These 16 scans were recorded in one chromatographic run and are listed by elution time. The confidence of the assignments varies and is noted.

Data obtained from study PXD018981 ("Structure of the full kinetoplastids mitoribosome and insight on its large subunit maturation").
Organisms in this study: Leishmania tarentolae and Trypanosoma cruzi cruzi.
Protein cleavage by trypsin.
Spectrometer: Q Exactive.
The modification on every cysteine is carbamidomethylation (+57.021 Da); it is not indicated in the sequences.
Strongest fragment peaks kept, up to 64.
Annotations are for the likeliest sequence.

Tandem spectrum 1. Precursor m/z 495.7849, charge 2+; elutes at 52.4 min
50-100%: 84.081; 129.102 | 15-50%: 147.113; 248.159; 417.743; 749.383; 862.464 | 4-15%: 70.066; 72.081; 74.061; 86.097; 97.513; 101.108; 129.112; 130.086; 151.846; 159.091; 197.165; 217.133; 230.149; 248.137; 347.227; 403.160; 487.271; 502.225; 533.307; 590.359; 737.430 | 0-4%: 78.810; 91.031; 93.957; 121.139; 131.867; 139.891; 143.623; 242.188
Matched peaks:
72.081: Imm-V
74.061: Imm-T
84.081: Imm-K-NH3
86.097: Imm-L/I
101.108: a_1
129.102: y_1-H2O
130.086: y_1-NH3
147.113: y_1
159.091: Imm-W
230.149: y_2-H2O
242.188: b_2
248.159: y_2
347.227: y_3
403.160: int. SEW
487.271: p-NH3²⁺
502.225: int. SEWV
533.307: y_4
749.383: y_6
862.464: y_7
Suggested sequence: KISEWVTK, 99%
PTMs: none
Elemental formula: C46H75N11O13
Precursor error: +0.7 ppm
Specificity: one end was not made by the enzyme

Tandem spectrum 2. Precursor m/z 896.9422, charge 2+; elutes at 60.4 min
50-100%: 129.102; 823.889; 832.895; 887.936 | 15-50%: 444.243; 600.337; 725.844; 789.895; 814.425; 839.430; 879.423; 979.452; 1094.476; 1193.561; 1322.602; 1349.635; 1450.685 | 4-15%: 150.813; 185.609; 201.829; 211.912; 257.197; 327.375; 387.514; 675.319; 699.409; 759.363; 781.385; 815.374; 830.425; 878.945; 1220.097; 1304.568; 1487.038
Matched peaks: none made
Suggested sequence: no reliable match

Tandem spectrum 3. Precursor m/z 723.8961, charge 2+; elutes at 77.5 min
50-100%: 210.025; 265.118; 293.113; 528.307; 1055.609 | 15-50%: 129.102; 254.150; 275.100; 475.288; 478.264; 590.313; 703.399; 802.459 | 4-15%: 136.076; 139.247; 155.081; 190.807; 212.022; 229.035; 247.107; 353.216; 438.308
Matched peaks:
129.102: y_1-H2O
136.076: Imm-Y
155.081: int. PG
254.150: int. VPG
265.118: a_2
275.100: b_2-H2O
293.113: b_2
353.216: int. VPGV
475.288: y_4
528.307: y_10²⁺
590.313: y_5
703.399: y_6
802.459: y_7
1055.609: y_10
Suggested sequence: EYVPGVVLN[Deamidated]AKEK, 99%
PTMs: deamidation on N9
Elemental formula: C66H107N15O21
Precursor error: +0.7 ppm

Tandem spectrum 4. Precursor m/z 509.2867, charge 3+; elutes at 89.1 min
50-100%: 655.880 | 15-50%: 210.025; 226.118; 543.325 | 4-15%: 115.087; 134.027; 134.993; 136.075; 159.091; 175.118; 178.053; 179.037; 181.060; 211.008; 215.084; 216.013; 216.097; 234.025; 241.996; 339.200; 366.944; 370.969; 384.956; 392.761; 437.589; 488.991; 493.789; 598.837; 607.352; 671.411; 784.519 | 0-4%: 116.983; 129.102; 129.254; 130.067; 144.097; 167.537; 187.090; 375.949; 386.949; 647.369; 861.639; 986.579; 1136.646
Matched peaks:
175.118: y_1
216.097: b_2
226.118: int. QP
392.761: y_7²⁺
437.589: y_12³⁺
493.789: y_9²⁺
543.325: y_10²⁺
598.837: y_11-NH3²⁺
607.352: y_11²⁺
647.369: y_12-NH3²⁺
655.880: y_12²⁺
784.519: y_7
986.579: y_9
Suggested sequence: SQPQVSDVLAVARR, 90%
PTMs: none
Elemental formula: C64H112N22O21
Precursor error: +0.7 ppm
Specificity: one end was not made by the enzyme

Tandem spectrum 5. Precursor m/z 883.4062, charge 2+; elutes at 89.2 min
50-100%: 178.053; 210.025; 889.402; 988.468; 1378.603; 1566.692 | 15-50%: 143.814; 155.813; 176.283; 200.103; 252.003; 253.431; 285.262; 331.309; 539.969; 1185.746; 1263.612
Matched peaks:
200.103: b_2
889.402: y_8
988.468: y_9
1263.612: y_11
1378.603: y_12
1566.692: y_14
Suggested sequence: AQSTDFQVNEIDAN[Deamidated]GR, 65%; AQSTDFQVN[Deamidated]EIDANGR, 20%
Positional isomers that this scan does not fully resolve.

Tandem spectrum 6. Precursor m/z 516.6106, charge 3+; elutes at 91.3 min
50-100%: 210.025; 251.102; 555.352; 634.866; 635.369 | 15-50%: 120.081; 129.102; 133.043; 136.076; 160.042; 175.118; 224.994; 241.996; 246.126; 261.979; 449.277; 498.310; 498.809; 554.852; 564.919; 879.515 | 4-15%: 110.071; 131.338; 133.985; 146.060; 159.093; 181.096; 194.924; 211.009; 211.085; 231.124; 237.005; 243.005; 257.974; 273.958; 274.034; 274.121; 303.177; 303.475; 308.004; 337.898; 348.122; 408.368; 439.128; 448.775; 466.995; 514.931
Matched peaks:
133.043: Imm-C(cam)
136.076: Imm-Y
175.118: y_1
251.102: a_2
439.128: b_3
448.775: y_9²⁺
449.277: y_9²⁺ isotope
498.310: y_10²⁺
498.809: y_10²⁺ isotope
554.852: y_11²⁺
555.352: y_11²⁺ isotope
634.866: y_12²⁺
635.369: y_12²⁺ isotope
879.515: y_9-NH3
Suggested sequence: DYCIVGGARAPVLR as its M+1 isotope, 90%
PTMs: only the fixed ones
Elemental formula: C67H111N21O19S

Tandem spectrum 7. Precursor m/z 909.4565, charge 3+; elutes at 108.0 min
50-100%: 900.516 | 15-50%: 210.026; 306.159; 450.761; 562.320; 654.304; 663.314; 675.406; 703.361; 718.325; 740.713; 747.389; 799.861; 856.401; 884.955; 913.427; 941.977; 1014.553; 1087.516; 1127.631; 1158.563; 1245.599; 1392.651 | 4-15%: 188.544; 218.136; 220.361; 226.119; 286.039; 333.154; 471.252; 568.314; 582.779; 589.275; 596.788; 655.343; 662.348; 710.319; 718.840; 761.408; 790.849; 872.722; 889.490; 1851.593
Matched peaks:
226.119: int. PQ
450.761: y_8²⁺
562.320: y_5
568.314: int. PQITQ
596.788: b_9²⁺
654.304: b_10²⁺
655.343: int. PQITQS
675.406: y_6
718.325: b_11²⁺
790.849: b_12-H2O²⁺
799.861: b_12²⁺
856.401: b_13²⁺
900.516: y_8
913.427: b_14²⁺
1014.553: y_9
1127.631: y_10
Suggested sequence: TTQHKWSHWDQYLNPQITQSVK as its M+1 isotope, 90%
PTMs: none
Elemental formula: C123H181N35O36

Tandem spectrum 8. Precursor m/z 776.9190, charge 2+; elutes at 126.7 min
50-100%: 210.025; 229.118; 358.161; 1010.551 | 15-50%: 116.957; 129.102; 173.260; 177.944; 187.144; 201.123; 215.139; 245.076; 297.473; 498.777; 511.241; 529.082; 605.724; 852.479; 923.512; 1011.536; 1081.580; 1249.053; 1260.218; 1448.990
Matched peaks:
129.102: y_1-H2O
187.144: int. LT-CO
201.123: a_2
215.139: int. LT
229.118: b_2
245.076: int. DE
358.161: b_3
852.479: y_7
923.512: y_8
1010.551: y_9
1081.580: y_10
Suggested sequence: LDELASAYSQLTLK as its M+1 isotope, 90%
PTMs: none
Elemental formula: C69H114N16O24

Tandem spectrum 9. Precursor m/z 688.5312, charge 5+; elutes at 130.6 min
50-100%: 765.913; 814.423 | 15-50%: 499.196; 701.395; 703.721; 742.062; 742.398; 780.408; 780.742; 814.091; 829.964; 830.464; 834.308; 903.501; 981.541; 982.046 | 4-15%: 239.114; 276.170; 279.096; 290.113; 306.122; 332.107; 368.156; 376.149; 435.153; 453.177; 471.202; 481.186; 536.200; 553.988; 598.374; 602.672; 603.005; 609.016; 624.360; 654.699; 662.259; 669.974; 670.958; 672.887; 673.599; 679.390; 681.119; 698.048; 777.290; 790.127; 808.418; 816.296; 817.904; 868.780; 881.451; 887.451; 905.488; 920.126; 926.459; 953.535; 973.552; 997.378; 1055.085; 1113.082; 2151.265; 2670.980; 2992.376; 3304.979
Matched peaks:
239.114: b_2
276.170: int. FK
279.096: int. YD
332.107: int. TDD
368.156: b_3
435.153: int. DDFG
471.202: a_4
481.186: b_4-H2O
499.196: b_4
602.672: y_15³⁺
603.005: y_15³⁺ isotope
624.360: y_10²⁺
654.699: y_17³⁺
662.259: b_5
672.887: y_11²⁺
701.395: y_12²⁺
703.721: y_18³⁺
742.062: y_19³⁺
742.398: y_19³⁺ isotope
765.913: y_13²⁺
777.290: b_6
780.408: y_20³⁺
780.742: y_20³⁺ isotope
814.091: y_21³⁺
814.423: y_21³⁺ isotope
816.296: b_7-H2O
829.964: y_14²⁺
830.464: y_14²⁺ isotope
834.308: b_7
887.451: y_23³⁺
903.501: y_15²⁺
981.541: y_17²⁺
982.046: y_17²⁺ isotope
997.378: b_8
1055.085: y_18²⁺
Suggested sequence: HTEMYDGYTDDFGVFKEGPPTTLRLEYVR as its M+2 isotope, 99%
PTMs: none
Elemental formula: C155H226N38O49S

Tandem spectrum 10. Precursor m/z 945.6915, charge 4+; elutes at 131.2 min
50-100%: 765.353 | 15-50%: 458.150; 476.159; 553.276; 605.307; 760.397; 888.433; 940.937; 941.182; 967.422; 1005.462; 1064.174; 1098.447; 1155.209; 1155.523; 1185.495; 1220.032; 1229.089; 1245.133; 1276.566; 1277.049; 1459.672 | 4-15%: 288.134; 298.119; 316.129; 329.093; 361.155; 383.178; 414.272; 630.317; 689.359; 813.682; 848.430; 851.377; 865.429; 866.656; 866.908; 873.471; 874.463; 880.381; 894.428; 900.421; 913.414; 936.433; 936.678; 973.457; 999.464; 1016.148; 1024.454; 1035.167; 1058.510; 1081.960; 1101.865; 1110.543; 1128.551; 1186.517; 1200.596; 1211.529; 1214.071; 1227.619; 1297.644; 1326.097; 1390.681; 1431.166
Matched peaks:
288.134: a_2
298.119: b_2-H2O
316.129: b_2
361.155: int. CLS
383.178: y_6²⁺
458.150: b_3-H2O
476.159: b_3
553.276: y_4
605.307: b_11-H2O²⁺
765.353: y_6
813.682: y_20³⁺
851.377: y_21³⁺
865.429: b_22³⁺
866.656: y_30⁴⁺
866.908: y_30⁴⁺ isotope
880.381: y_7
894.428: b_23³⁺
900.421: b_8-H2O
940.937: p-H2O⁴⁺
941.182: p-NH3⁴⁺
967.422: y_8
973.457: y_25³⁺
1005.462: b_26³⁺
1016.148: y_26³⁺
1024.454: y_17²⁺
1035.167: y_27³⁺
1064.174: y_28³⁺
1081.960: y_18²⁺
1098.447: y_9
1101.865: y_29³⁺
1110.543: b_10-H2O
1128.551: b_10
1155.209: y_30³⁺
1185.495: y_10
1200.596: b_20²⁺
1211.529: y_20-NH3²⁺
1220.032: y_20²⁺
1227.619: b_11
1229.089: b_21²⁺
1276.566: y_21²⁺
1297.644: b_22²⁺
1326.097: y_22²⁺
1431.166: y_24²⁺
1459.672: y_25²⁺
Suggested sequence: EWCLSGKGPIVLEFDSYRYVGHSMSDPDSQYR as its M+1 isotope, 99%
PTMs: only the fixed ones
Elemental formula: C167H244N44O53S2

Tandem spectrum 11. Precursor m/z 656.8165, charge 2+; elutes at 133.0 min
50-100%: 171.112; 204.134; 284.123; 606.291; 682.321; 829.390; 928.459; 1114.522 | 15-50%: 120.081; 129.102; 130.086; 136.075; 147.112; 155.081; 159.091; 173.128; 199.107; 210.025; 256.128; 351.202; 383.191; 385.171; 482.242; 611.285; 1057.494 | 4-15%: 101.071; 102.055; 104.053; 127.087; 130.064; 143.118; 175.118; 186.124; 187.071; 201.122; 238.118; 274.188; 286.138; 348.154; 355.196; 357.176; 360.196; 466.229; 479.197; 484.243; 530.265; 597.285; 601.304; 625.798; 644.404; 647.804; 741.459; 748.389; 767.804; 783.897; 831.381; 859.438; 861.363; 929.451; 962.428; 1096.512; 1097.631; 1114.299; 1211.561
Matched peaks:
102.055: Imm-E
104.053: Imm-M
120.081: Imm-F
127.087: int. PG-CO
129.102: y_1-H2O
130.086: y_1-NH3
147.112: y_1
155.081: int. PG
171.112: a_2
186.124: y_2-H2O
187.071: int. GE
199.107: b_2
204.134: y_2
238.118: b_3-H2O
256.128: b_3
284.123: int. PGE
286.138: int. GEV
348.154: int. FAE
351.202: y_3
357.176: a_4
383.191: int. PGEV
385.171: b_4
466.229: b_5-H2O
479.197: int. FAEM
482.242: y_4
484.243: b_5
597.285: y_11-H2O²⁺
606.291: y_11²⁺
611.285: y_5
647.804: p-H2O²⁺
682.321: y_6
829.390: y_7
831.381: b_8
928.459: y_8
962.428: b_9
1057.494: y_9
1096.512: y_10-H2O
1114.522: y_10
Suggested sequence: TPGEVFAEMFGK, 99%
PTMs: none
Elemental formula: C60H89N13O18S
Precursor error: +1.2 ppm
Specificity: one end was not made by the enzyme

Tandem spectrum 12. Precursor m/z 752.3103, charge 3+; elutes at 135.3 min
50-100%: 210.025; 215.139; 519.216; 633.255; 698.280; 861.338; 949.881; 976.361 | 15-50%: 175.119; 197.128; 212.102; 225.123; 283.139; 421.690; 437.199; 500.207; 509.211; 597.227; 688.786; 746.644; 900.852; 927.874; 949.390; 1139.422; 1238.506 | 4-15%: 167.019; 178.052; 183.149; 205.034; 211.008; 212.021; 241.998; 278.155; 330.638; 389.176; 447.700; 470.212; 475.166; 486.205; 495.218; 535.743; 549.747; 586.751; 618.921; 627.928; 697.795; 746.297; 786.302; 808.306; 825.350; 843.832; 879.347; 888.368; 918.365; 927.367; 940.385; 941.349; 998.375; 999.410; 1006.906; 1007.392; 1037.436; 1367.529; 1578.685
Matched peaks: none made
Suggested sequence: unassigned

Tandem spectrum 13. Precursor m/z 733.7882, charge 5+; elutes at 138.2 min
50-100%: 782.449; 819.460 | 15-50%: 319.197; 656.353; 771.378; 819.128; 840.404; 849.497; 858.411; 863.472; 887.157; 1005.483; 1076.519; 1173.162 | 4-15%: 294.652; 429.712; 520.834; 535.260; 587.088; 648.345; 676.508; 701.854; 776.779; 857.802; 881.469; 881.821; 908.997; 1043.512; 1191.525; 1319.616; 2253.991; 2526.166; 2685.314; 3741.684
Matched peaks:
319.197: y_3
429.712: b_7²⁺
520.834: y_9²⁺
535.260: int. PSVNH
648.345: int. PSVNHI
656.353: b_5
771.378: b_6
782.449: y_21³⁺
840.404: b_7-H2O
849.497: y_15²⁺
858.411: b_7
863.472: y_23³⁺
887.157: y_24³⁺
1005.483: b_8
1076.519: b_9
1173.162: y_21²⁺
1191.525: b_10
1319.616: b_11
Suggested sequence: ARWIEDSFADQPSVNHIINTLSEIERLPITAK as its M+1 isotope, 90%
PTMs: none
Elemental formula: C163H259N45O51

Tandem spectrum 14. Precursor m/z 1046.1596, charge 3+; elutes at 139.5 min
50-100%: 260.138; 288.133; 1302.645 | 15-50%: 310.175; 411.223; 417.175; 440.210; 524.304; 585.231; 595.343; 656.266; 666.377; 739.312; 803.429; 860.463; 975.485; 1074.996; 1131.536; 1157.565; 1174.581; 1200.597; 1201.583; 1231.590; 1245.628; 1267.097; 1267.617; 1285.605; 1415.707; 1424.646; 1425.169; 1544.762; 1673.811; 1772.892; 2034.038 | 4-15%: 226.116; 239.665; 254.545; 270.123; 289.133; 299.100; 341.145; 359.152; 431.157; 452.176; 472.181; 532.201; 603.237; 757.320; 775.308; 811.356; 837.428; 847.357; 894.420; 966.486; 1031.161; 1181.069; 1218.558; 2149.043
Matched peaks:
260.138: a_2
270.123: b_2-H2O
288.133: b_2
310.175: y_2
359.152: int. DAAT
411.223: y_3
417.175: b_3
431.157: int. WED
524.304: y_4
532.201: b_4
585.231: b_5-H2O
595.343: y_5
603.237: b_5
656.266: b_6-H2O
666.377: y_6
757.320: b_7-H2O
803.429: y_7
860.463: y_8
975.485: y_9
1074.996: y_19²⁺
1131.536: y_20²⁺
1157.565: y_11-NH3
1174.581: y_11
1181.069: y_21²⁺
1231.590: y_22²⁺
1267.097: y_23²⁺
1285.605: y_12-NH3
1302.645: y_12
1415.707: y_13
1424.646: y_26²⁺
1544.762: y_14
1673.811: y_15
1772.892: y_16
Suggested sequence: TWEDAATVLDCTVEELQQAN[Deamidated]GHAALTYK as its M+1 isotope, 90%
PTMs: deamidation on N20
Elemental formula: C135H207N35O49S

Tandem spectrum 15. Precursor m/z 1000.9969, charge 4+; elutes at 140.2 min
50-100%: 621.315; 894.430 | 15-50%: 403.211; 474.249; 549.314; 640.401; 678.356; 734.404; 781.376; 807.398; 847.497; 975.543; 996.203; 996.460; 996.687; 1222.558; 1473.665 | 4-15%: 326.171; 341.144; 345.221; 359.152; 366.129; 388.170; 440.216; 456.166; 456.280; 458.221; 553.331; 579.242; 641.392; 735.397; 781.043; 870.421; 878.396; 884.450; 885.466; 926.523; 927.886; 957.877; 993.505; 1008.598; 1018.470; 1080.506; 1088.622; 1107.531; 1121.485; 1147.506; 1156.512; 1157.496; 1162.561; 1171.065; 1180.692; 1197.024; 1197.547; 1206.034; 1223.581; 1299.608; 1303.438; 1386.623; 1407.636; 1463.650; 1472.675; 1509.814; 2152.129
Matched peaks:
326.171: int. DLP
341.144: int. PAGD
403.211: y_3
456.280: int. KVDL
474.249: y_4
621.315: y_5
640.401: b_6
734.404: y_6
847.497: y_7
975.543: y_8
1008.598: b_10
1088.622: y_9
1180.692: b_12
1197.024: y_23²⁺
1509.814: b_16
Suggested sequence: IAKVDLPATVTATGGNPAGDDAGGMEDGDDVLQLLFAMPR as its M+2 isotope, 90%
PTMs: none
Elemental formula: C171H276N46O60S2
Protein match: Present in the outer mitochondrial membrane proteome 37 (C3747_26g219, A0A2V2X772)
Location: 40-79

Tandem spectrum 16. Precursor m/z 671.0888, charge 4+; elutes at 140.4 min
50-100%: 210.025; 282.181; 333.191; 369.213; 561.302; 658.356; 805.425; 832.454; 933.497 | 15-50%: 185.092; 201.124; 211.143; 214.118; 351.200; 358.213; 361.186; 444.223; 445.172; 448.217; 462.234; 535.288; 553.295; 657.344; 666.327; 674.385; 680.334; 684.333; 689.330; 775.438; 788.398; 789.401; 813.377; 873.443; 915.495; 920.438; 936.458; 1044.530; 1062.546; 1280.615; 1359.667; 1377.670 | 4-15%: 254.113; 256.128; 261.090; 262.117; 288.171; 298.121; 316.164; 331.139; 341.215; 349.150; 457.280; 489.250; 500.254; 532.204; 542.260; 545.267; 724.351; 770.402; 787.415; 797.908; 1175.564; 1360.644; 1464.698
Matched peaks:
185.092: int. SP
201.124: int. LS
211.143: int. PL
214.118: b_2
261.090: int. ME
262.117: int. NF
282.181: int. PAL
316.164: y_2-NH3
331.139: int. NFS-H2O
333.191: y_2
349.150: int. NFS
358.213: int. PLF
361.186: b_3
369.213: int. PALS
444.223: y_3-H2O
445.172: int. PSME
448.217: b_4
462.234: y_3
489.250: int. PLFM
545.267: b_5
553.295: int. PALSPS
561.302: y_4
657.344: int. PLFMPA
658.356: b_6
674.385: y_5
680.334: y_12-H2O²⁺
689.330: y_12²⁺
775.438: y_6
787.415: b_7-H2O
788.398: b_7-NH3
789.401: y_14²⁺
805.425: b_7
832.454: y_7
873.443: y_16²⁺
915.495: y_8-H2O
933.497: y_8
936.458: b_8
1044.530: y_9-H2O
1062.546: y_9
1175.564: y_10-H2O
1280.615: y_11
1359.667: y_12-H2O
1360.644: y_12-NH3
1377.670: y_12
1464.698: y_13
Suggested sequence: VNFSPLFMPALSPSMETGTIVEWK, 99%
PTMs: none
Elemental formula: C124H189N27O35S2
Precursor error: -0.7 ppm
Specificity: one end was not made by the enzyme